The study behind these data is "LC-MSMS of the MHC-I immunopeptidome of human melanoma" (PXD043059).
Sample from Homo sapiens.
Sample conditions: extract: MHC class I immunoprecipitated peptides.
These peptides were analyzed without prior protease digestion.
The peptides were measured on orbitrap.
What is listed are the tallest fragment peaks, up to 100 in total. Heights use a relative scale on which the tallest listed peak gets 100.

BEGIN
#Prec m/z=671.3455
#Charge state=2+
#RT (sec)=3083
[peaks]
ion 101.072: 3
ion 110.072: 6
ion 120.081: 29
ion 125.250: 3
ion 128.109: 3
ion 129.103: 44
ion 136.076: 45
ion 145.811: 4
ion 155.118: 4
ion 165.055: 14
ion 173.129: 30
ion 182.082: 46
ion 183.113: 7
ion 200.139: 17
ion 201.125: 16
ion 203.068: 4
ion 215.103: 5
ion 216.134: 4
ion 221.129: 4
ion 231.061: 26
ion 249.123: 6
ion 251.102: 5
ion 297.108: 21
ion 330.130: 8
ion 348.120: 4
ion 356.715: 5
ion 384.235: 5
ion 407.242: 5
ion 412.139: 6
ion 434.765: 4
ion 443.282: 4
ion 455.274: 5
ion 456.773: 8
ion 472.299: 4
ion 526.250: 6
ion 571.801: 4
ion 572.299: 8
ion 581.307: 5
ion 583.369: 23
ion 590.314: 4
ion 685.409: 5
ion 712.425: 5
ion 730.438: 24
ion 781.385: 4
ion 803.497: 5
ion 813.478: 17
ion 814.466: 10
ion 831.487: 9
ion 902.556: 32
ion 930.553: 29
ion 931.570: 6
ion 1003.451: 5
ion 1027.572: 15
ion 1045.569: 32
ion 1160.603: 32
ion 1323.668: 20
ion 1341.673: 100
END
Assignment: QVRAKFTVDDY
Estimated probability: 99%
Modifications: none
Formula: C60H92N16O19
Matched intensity: 68%
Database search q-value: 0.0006
Order not shown by the fragments: Q1-R3
Labelled peaks:
| m/z | ion |
|---|---|
| 101.072 | a1 |
| 120.081 | imm(F) |
| 136.076 | imm(Y) |
| 173.129 | internal TV-28 |
| 182.082 | y1 |
| 183.113 | internal TV-18 |
| 200.139 | a2 |
| 201.125 | internal TV |
| 203.068 | internal DD-28 |
| 215.103 | internal VD |
| 221.129 | internal FT-28 |
| 231.061 | internal DD |
| 249.123 | internal FT |
| 297.108 | y2 |
| 330.130 | internal VDD |
| 356.715 | b6-18^2 |
| 384.235 | b3 |
| 407.242 | b7-18^2 |
| 412.139 | y3 |
| 455.274 | b4 |
| 456.773 | b8-18^2 |
| 571.801 | b10-18^2 |
| 572.299 | b10-17^2 |
| 583.369 | b5 |
| 712.425 | b6-18 |
| 730.438 | b6 |
| 803.497 | a7 |
| 813.478 | b7-18 |
| 814.466 | b7-17 |
| 831.487 | b7 |
| 902.556 | a8 |
| 930.553 | b8 |
| 1027.572 | b9-18 |
| 1045.569 | b9 |
| 1160.603 | b10 |